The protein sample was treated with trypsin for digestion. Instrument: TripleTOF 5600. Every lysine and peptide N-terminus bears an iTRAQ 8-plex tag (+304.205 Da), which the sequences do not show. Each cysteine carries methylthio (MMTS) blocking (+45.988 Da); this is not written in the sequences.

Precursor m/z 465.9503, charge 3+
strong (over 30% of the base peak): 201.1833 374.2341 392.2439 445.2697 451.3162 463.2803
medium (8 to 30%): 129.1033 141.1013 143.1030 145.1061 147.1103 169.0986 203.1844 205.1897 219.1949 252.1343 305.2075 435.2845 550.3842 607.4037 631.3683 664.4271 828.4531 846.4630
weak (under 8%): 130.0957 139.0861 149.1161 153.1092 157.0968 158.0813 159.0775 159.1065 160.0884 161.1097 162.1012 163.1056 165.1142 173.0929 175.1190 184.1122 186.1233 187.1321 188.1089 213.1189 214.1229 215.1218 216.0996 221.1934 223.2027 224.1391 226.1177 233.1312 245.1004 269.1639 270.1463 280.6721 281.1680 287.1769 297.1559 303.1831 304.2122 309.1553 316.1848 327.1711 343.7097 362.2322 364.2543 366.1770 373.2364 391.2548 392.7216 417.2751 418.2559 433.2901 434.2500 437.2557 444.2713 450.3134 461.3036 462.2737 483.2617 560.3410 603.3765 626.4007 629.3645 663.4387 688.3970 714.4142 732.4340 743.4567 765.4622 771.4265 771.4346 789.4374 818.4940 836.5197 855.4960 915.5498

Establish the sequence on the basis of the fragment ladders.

Since the precursor at m/z 465.9503 has charge 3+, its neutral mass is 1394.829 Da.

y series, read from the C-terminus, beginning at water plus a proton (19.018):
y1 451.3162: +432.2984 = K(+304.21)
y2 550.3842: +99.0680 = V
y3 607.4037: +57.0195 = G
y4 664.4271: +57.0234 = G
y6 836.5197: +172.0926 = possibly A + T (order not shown)
From the end of the y ladder to the whole peptide (MH+): 559.32 = a stretch that the mass alone does not identify

The b ladder begins at 1.007 (a proton) and is read from the N-terminus:
b1 392.2439: +391.2366 = S with the terminal +304.21
b2 463.2803: +71.0364 = A
b4 631.3683: +168.0880 = possibly A + P (order not shown)
b6 789.4374: +158.0691 = possibly A + S, or G + T (order not shown)
b7 846.4630: +57.0256 = G
Last b ion to MH+ minus water: 531.36 = possibly K(+304.21) + V (order not shown)

From b 463.2803, y 836.5197 and the neutral mass: 97.04 = P
From b 631.3683, y 836.5197 and the neutral mass: 71.04 = A
From b 631.3683, y 664.4271 and the neutral mass: 101.05 = T

The peptide that matches is SAPATGGVK, with a calculated mass of 1394.834 Da.

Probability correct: 0.99
Peak identities:
* 451.3162 = y1 +K
* 550.3842 = y2 +V
* 607.4037 = y3 +G
* 664.4271 = y4 +G
* 836.5197 = y6 +AT
* 392.2439 = b1 +S
* 463.2803 = b2 +A
* 631.3683 = b4 +PA
* 789.4374 = b6 +TG
* 846.4630 = b7 +G
* 374.2341 = y5-H2O++
* 818.4940 = y6-H2O
* 915.5498 = y7-H2O
* 445.2697 = b2-H2O
* 714.4142 = b5-H2O
* 771.4265 = b6-H2O
* 828.4531 = b7-H2O
* 435.2845 = a2
* 603.3765 = a4
* 129.1033 = int(GV-CO)
* 157.0968 = int(GV)
* 159.0775 = int(TG)
* 173.0929 = int(AT)
* 252.1343 = int(PAT-H2O)
* 270.1463 = int(PAT)